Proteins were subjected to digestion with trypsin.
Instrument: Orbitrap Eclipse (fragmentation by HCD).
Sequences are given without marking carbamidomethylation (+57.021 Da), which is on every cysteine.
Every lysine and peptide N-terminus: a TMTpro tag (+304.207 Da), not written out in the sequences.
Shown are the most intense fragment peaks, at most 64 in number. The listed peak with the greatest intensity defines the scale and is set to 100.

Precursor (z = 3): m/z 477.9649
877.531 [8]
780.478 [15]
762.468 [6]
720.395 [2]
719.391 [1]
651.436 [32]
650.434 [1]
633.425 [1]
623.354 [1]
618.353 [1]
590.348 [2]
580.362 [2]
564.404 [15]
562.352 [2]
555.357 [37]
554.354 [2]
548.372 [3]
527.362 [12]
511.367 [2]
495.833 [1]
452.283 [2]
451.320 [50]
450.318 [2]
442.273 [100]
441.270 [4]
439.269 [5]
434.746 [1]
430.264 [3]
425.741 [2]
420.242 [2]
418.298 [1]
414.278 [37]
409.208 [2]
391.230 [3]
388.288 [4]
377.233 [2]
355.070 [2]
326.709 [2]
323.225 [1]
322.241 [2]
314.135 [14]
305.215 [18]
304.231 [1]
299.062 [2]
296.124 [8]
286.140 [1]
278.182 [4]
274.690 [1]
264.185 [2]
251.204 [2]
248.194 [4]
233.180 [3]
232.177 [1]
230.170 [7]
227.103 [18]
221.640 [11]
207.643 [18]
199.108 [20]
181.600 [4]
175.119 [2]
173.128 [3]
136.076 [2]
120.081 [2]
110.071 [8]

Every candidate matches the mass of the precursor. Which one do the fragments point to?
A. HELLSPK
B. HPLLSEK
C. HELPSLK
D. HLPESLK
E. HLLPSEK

D - HLPESLK.

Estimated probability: 99%
Matched peaks:
451.320 y1
564.404 y2
651.436 y3
780.478 y4
877.531 y5
439.269 y5(2+)
442.273 b1
221.640 b1(2+)
555.357 b2
278.182 b2(2+)
326.709 b3(2+)
391.230 b4(2+)
434.746 b5(2+)
633.425 y3-H2O
762.468 y4-H2O
430.264 y5-H2O(2+)
425.741 b5-H2O(2+)
414.278 a1
527.362 a2
199.108 internal PE-CO
227.103 internal PE
296.124 internal PES-H2O
314.135 internal PES
110.071 imm H
305.215 intact tag